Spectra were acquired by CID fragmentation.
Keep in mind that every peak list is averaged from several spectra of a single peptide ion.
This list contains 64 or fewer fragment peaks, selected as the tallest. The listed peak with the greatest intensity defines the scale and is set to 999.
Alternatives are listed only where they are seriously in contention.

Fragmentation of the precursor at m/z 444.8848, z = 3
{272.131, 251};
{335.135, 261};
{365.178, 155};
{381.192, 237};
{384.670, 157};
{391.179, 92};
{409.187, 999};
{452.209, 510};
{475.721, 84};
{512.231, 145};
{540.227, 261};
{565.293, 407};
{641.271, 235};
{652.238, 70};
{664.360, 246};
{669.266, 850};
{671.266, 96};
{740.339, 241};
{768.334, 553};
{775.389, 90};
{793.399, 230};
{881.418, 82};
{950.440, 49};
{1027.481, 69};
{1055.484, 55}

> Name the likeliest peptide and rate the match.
{"RDHMEVISSMK": 0.99}

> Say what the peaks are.
b2 = 272.131 | b5²⁺ = 335.135 | y3 = 365.178 | a3 = 381.192 | b6²⁺ = 384.670 | b3-H2O = 391.179 | b3 = 409.187 | y4 = 452.209 | b8-H2O²⁺ = 475.721 | a4 = 512.231 | b4 = 540.227 | y5 = 565.293 | a5 = 641.271 | b5-NH3 = 652.238 | y6 = 664.360 | b5 = 669.266 | a6 = 740.339 | b6 = 768.334 | y7-H2O = 775.389 | y7 = 793.399 | b7 = 881.418 | b8-H2O = 950.440 | a9 = 1027.481 | b9 = 1055.484